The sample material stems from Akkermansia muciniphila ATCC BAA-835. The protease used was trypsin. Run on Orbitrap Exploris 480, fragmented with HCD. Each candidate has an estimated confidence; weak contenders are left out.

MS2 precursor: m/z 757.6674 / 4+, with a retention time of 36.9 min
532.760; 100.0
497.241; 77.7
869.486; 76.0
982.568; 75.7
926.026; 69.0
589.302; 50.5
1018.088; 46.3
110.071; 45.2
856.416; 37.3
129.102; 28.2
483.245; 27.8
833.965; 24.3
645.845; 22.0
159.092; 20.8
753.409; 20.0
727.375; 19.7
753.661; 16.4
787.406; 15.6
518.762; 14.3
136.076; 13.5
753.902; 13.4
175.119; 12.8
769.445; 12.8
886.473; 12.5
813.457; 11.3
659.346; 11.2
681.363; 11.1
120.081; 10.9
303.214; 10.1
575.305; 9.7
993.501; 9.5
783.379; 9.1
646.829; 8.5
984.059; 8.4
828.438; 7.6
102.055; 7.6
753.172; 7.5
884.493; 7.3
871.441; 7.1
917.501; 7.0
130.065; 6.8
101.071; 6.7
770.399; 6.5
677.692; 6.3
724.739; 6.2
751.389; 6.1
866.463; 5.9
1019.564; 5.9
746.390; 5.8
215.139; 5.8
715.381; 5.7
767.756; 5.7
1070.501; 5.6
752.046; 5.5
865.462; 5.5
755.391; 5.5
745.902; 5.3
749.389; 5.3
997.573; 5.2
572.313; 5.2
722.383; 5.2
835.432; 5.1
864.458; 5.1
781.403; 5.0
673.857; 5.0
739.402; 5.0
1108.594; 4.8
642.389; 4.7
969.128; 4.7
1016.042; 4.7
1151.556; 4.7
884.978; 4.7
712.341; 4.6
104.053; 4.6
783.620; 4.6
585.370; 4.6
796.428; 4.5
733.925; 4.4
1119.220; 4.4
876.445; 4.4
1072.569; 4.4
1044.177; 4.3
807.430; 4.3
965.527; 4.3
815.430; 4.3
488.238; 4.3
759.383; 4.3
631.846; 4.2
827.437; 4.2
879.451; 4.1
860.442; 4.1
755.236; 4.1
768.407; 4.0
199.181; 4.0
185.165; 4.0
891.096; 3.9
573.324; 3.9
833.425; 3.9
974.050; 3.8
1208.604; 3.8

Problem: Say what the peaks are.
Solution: 102.055 is immonium E; 110.071 is immonium H; 175.119 is y1+; 488.238 is b9-H2O++; 497.241 is b9++; 532.760 is b10++; 585.370 is y5+; 589.302 is b11++; 642.389 is y6+; 645.845 is b12++; 677.692 is b19+++; 681.363 is b13++; 715.381 is b20+++; 724.739 is y21+++; 727.375 is b7+; 733.925 is y14++; 739.402 is y7-NH3+; 753.409 is p-NH3++++; 753.661 is p-NH3++++ M+1; 767.756 is y22+++; 769.445 is y15++; 781.403 is b15++; 796.428 is y8-NH3+; 813.457 is y8+; 833.965 is y16++; 856.416 is b8+; 869.486 is y17++; 884.493 is y9+; 926.026 is y18++; 974.050 is y19-NH3++; 982.568 is y19++; 997.573 is y10+; 1016.042 is b19++; 1018.088 is y20++; 1072.569 is b20++

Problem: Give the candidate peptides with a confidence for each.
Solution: SGVRTPEEHALLAEALRAELAGNGPSIIR, firm, 99%

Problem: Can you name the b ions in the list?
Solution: b7, b8, b9, b10, b11, b12, b13, b15, b19 and b20.

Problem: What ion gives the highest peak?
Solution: At m/z 532.760 the ion is b10++, which denotes the first 10 residues (SGVRTPEEHA), charge 2+.

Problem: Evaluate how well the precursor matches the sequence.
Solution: Expected m/z 757.6638; deviation +4.7 ppm.

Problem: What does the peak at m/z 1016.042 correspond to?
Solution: At m/z 1016.042 the ion is b19++, which denotes the first 19 residues (SGVRTPEEHALLAEALRAE), charge 2+.